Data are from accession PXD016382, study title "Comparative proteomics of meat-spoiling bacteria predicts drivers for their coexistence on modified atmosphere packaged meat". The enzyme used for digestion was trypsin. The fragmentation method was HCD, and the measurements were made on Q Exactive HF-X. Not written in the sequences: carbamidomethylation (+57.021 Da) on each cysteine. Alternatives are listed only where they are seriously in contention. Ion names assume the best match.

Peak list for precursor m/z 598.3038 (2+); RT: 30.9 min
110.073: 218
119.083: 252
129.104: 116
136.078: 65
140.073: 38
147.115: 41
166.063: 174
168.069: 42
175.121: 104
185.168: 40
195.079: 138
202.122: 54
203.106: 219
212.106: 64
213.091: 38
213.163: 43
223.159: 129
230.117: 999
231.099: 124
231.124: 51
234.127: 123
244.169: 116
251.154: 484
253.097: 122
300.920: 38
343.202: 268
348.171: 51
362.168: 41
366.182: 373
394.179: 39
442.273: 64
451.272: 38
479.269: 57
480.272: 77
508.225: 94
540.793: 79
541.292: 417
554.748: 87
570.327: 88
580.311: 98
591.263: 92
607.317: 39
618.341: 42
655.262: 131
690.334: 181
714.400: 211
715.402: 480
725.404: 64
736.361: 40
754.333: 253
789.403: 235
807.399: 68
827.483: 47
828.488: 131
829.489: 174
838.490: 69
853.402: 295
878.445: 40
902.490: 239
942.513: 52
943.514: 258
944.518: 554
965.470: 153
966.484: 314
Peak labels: y1 at 175.121; y4 at 508.225; y5 at 655.262; y6 at 754.333; y7 at 853.402; y8 at 966.484; b2 at 230.117; b3 at 343.202; b4 at 442.273; y5-64 at 591.263; y6-64 at 690.334; y7-64 at 789.403; y8-64 at 902.490; b2-18 at 212.106; b2-17 at 213.091; a2 at 202.122
Peptide candidates:
1. TQIVVM(ox)GM(ox)ER (confident)
Modified residues: oxidation on M6 and oxidation on M8
Chemical formula: C48H86N14O17S2
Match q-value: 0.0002
From protein: Component of an iron-sulfur oxidase (lutB, A0A1D2KNF7)
Location: 236-245
Precursor neutral mass: 1194.593 Da
Probably mixed in: TESAAEAYEPK (2+, m/z 598.29): y1 at 147.115; b2 at 231.099; y2 at 244.169; y5 at 607.317; y6 at 736.361; y7 at 807.399; y9 at 965.470